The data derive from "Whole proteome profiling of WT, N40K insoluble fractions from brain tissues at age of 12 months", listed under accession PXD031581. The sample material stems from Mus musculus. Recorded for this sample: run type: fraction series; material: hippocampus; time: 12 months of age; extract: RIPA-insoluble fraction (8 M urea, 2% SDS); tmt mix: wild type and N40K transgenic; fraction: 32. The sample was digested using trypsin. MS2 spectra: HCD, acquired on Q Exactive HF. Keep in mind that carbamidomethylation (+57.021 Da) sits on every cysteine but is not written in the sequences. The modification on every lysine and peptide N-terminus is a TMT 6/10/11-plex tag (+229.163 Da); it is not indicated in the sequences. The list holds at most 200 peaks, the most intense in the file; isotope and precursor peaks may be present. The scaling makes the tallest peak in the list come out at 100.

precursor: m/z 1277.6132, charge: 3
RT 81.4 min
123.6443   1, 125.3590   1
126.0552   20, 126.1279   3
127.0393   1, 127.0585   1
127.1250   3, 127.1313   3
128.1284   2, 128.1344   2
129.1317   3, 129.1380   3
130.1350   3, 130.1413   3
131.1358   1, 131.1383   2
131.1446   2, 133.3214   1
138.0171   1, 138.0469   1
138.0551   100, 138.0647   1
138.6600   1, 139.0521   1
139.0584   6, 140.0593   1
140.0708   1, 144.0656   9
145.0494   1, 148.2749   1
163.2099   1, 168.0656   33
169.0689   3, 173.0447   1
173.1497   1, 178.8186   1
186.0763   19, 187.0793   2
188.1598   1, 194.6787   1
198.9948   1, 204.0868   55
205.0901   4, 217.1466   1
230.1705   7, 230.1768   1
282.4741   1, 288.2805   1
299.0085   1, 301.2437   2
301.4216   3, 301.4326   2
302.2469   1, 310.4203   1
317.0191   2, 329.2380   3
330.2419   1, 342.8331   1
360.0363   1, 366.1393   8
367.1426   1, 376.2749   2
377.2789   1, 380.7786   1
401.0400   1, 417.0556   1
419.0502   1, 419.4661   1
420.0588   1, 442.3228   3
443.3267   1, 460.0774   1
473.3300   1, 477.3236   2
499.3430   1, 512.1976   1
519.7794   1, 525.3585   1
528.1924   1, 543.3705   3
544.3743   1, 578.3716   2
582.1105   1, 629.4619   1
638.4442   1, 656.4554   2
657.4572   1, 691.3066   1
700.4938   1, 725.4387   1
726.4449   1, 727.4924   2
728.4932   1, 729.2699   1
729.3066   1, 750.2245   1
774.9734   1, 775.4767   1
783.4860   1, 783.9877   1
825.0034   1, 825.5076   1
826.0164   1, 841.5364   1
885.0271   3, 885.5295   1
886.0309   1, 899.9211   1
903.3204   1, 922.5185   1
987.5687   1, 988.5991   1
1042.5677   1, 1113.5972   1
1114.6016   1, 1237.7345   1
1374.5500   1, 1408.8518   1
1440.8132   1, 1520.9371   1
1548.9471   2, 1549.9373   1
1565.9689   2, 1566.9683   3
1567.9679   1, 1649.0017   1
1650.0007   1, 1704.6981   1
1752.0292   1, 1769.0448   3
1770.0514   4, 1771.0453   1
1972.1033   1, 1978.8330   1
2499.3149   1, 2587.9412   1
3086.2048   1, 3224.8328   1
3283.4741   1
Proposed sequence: VLTLANFTTK, glycosylated (about 2264 Da of glycan, composition uncertain), taking the precursor as the M+1 isotope peak (90%)
Precursor neutral mass: 3829.818 Da
Labelled peaks: reporter 126.1279, reporter 127.1250, reporter 127.1313, reporter 128.1284, reporter 128.1344, reporter 129.1317, reporter 129.1380, reporter 130.1350, reporter 130.1413, reporter 131.1358, reporter 131.1383, reporter 131.1446, oxonium HexNAc fragment 138.0551, oxonium HexNAc fragment 144.0656, oxonium HexNAc-2H2O 168.0656, oxonium HexNAc-2H2O M+1 169.0689, oxonium HexNAc-H2O 186.0763, oxonium HexNAc-H2O M+1 187.0793, oxonium HexNAc 204.0868, oxonium HexNAc M+1 205.0901, cleaved tag 230.1705, a1 301.2437, a1 M+1 302.2469, b1 329.2380, b1 M+1 330.2419, oxonium HexHexNAc 366.1393, oxonium HexHexNAc M+1 367.1426, y1 376.2749, y1 M+1 377.2789, b2 442.3228, b2 M+1 443.3267, y2 477.3236, b3 543.3705, b3 M+1 544.3743, y3 578.3716, b4 656.4554, b4 M+1 657.4572, y4 725.4387, y4 M+1 726.4449, b5 727.4924, b5 M+1 728.4932, b6 841.5364, Y1^2 885.0271, Y1^2 M+1 885.5295, Y1^2 M+2 886.0309, Y0 1565.9689, Y0 M+1 1566.9683, Y0 M+2 1567.9679, Y1 1769.0448, Y1 M+1 1770.0514, Y1 M+2 1771.0453